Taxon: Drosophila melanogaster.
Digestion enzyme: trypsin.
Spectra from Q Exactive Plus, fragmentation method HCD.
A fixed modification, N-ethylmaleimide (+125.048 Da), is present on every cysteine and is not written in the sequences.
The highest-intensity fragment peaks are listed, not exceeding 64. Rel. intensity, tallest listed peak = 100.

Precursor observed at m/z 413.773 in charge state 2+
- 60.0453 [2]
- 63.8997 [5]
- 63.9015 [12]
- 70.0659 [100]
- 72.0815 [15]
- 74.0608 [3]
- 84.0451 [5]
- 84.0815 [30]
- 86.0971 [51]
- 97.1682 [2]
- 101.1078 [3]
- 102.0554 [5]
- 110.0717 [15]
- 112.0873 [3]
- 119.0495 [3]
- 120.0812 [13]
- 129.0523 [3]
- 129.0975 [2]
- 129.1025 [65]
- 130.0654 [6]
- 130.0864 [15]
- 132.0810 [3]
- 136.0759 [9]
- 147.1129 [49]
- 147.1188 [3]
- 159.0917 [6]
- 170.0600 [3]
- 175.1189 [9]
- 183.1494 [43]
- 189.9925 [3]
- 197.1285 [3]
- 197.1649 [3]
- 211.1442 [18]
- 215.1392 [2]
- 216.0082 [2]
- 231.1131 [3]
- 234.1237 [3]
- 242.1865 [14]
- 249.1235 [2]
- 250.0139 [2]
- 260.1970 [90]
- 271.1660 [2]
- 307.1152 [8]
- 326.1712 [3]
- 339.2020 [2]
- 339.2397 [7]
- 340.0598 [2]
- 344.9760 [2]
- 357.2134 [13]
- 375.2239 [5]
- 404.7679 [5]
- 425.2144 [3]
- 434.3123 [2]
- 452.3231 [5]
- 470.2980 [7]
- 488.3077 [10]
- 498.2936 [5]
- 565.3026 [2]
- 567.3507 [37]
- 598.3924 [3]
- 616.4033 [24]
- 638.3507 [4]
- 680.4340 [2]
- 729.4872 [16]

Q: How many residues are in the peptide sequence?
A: Residues: 7.

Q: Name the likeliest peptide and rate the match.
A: PLKLDIK, 0.99

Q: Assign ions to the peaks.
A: 147.1129 is y1 | 260.1970 is y2 | 375.2239 is y3 | 488.3077 is y4 | 616.4033 is y5 | 729.4872 is y6 | 211.1442 is b2 | 339.2397 is b3 | 452.3231 is b4 | 567.3507 is b5 | 680.4340 is b6 | 129.1025 is y1-H2O | 130.0864 is y1-NH3 | 242.1865 is y2-H2O | 357.2134 is y3-H2O | 470.2980 is y4-H2O | 598.3924 is y5-H2O | 434.3123 is b4-H2O | 183.1494 is a2 | 404.7679 is parent-H2O^2 | 70.0659 is imm. P | 84.0815 is imm. K-NH3 | 86.0971 is imm. L/I | 101.1078 is imm. K